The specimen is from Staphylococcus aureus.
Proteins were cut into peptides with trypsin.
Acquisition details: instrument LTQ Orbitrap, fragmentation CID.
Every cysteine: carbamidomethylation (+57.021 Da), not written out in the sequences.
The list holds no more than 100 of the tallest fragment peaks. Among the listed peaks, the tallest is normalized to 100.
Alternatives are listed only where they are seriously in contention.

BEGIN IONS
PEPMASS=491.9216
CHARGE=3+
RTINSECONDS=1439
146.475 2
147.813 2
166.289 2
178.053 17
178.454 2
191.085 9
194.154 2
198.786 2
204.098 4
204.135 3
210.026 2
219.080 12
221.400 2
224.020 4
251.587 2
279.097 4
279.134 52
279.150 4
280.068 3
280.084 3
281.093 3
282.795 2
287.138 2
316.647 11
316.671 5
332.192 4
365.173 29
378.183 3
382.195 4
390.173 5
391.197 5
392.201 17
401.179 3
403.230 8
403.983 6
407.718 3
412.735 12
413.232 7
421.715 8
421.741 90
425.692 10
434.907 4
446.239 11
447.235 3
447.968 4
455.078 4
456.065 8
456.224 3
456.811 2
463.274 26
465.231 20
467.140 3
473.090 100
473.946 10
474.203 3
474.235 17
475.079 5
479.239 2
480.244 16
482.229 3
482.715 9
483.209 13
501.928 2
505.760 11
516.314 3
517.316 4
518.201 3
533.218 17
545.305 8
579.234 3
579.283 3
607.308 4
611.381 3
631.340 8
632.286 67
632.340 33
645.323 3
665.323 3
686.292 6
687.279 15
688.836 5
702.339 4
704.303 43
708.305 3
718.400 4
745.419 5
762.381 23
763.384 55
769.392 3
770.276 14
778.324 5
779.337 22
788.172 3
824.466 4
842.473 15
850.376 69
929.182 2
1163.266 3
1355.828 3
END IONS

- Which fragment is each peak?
  y(8)++ (421.74), b(5) (632.29), y(6) (632.34), b(6)++ (365.17), b(8)++ (465.23), b(4) (533.22), y(8) (842.47), y(8)-H2O++ (412.74), y(4) (446.24), b(5)++ (316.65), b(9)-H2O++ (505.76), y(5) (545.31), b(7)++ (421.72), y(8)-NH3++ (413.23), y(6)++ (316.67), y(7) (745.42), b(11)++ (607.31), y(8)-H2O (824.47), y(3) (332.19), b(8)-H2O++ (456.22)

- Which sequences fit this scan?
  HTMYVPLSVNANK
Est. probability: 99%
Next best: none

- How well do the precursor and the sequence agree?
  Using the theoretical m/z of 491.9221, one obtains an error of -1.1 ppm.

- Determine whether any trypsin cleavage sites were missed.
  Missed sites: 0.

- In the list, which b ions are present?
  b4, b5, b6, b7, b8 and b11.

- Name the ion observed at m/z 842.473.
  That peak, m/z 842.473, is y(8): the last 8 residues (PLSVNANK), charge 1+.